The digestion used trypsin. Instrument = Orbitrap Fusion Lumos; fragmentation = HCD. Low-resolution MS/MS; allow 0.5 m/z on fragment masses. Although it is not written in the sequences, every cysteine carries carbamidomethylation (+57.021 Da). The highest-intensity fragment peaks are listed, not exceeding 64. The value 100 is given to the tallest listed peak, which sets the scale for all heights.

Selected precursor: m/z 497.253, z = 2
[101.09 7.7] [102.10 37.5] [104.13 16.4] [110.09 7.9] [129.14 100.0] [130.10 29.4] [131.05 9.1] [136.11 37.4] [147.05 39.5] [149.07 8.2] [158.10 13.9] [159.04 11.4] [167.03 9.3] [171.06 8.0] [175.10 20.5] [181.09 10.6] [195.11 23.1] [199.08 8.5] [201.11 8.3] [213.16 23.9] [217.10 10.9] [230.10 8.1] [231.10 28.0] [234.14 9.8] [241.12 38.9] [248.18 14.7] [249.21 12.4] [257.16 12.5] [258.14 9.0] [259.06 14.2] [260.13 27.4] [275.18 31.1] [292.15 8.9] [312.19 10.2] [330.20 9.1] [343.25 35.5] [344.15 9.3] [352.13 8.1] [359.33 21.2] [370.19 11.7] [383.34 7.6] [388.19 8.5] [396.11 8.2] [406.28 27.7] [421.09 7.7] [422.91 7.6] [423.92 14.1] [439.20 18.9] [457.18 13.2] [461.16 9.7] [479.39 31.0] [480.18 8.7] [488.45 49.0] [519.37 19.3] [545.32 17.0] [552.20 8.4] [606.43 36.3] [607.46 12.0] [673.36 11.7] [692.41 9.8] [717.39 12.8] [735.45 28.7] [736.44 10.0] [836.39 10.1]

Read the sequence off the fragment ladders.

Charge 2+ and m/z 497.253 put the neutral mass of the precursor at 992.491 Da.

y-ion series, C-terminus onward, starting at 19.018 (water plus a proton):
y1 147.05: +128.03 = K/Q
y2 275.18: +128.13 = K/Q
y3 406.28: +131.10 = M
y4 519.37: +113.09 = L/I
y5 606.43: +87.06 = S
y6 735.45: +129.02 = E
Delta mass, final y ion to intact peptide (MH+): 258.05 = a gap consistent with E + E

With a proton (1.007) as the starting point, the b ladder from the N-terminus reads:
b2 259.06: +258.05 = a gap consistent with E + E
b3 388.19: +129.13 = E

Together the steps give <gap 258.05>ESLM(K/Q)(K/Q), with each open stretch written as its mass. Any L could be I.

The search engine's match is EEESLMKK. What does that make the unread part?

258.05 Da is EE, whose residues add up to 258.085.
Its calculated mass is 992.485 Da, and the precursor gives 992.491.

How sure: very high
Fragment matches: 129.14: y1-H2O, 488.45: p-H2O²⁺, 147.05: y1, 241.12: b2-H2O, 102.10: a1, 606.43: y5, 275.18: y2, 735.45: y6, 231.10: a2, 406.28: y3, 519.37: y4, 104.13: M immonium, 259.06: b2, 457.18: b4-H2O, 717.39: y6-H2O, 607.46: y5 M+1, 370.19: b3-H2O, 736.44: y6 M+1, 388.19: b3